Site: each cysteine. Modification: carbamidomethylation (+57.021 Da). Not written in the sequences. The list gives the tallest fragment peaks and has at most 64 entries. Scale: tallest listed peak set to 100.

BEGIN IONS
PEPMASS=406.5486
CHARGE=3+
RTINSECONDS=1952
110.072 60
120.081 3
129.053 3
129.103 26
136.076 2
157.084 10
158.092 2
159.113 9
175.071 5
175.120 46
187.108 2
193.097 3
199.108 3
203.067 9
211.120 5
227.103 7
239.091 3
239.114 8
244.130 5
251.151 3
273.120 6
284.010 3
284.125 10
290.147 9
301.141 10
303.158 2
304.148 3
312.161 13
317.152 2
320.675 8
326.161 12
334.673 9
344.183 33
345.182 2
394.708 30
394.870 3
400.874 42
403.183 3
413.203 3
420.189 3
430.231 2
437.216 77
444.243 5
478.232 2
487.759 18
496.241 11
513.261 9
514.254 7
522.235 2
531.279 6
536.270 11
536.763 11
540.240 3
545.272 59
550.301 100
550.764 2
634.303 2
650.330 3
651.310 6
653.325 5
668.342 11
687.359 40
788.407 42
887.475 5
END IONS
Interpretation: KDSVTHLFDR - 99%
Modifications: none
Chemical formula: C53H84N16O17
Monoisotopic mass: 1216.6200 Da
Matched intensity: 83%
Source protein: Synaptic vesicle membrane protein VAT-1 homolog-like (VAT1L, Q9HCJ6)
Taxon: Homo sapiens
Annotation: 175.120: y1; 290.147: y2; 437.216: y3; 550.301: y4; 687.359: y5; 344.183: y5^2+; 788.407: y6; 394.708: y6^2+; 887.475: y7; 444.243: y7^2+; 487.759: y8^2+; 545.272: y9^2+; 244.130: b2; 430.231: b4; 531.279: b5; 668.342: b6; 334.673: b6^2+; 158.092: y1-NH3; 273.120: y2-NH3; 420.189: y3-NH3; 536.270: y9-H2O^2+; 536.763: y9-NH3^2+; 227.103: b2-NH3; 413.203: b4-NH3; 514.254: b5-NH3; 650.330: b6-H2O; 651.310: b6-NH3; 326.161: b6-NH3^2+; 400.874: prec-NH3^3+; 159.113: internal SV-CO; 175.071: internal DS-CO; 187.108: internal SV; 203.067: internal DS; 211.120: internal TH-CO; 239.114: internal TH; 251.151: internal HL; 403.183: internal DSVT; 110.072: imm H; 120.081: imm F

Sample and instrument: Sample origin: Homo sapiens. How were the ions fragmented? By HCD.